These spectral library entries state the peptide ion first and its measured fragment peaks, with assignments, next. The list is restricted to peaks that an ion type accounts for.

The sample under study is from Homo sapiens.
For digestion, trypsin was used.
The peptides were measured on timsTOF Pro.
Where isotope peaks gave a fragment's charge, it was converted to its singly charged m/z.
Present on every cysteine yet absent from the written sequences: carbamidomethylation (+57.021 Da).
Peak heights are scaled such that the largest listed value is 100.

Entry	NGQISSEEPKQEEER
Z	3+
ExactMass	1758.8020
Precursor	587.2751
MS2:
1460.6892 (100) (y12),
1347.6086 (92) (y11),
794.8755 (16) (y13(2+)),
562.2488 (12) (y4),
823.3886 (10) (y14(2+)),
581.2701 (9) (precursor-H2O(3+)),
300.1292 (7) (b3),
449.7211 (6) (y7-NH3(2+)),
915.4553 (6) (y7),
665.7991 (5) (y11-NH3(2+)),
458.2247 (5) (y7(2+)),
818.4038 (4) (y6),
433.2085 (3) (y3)
Probability correct: 99%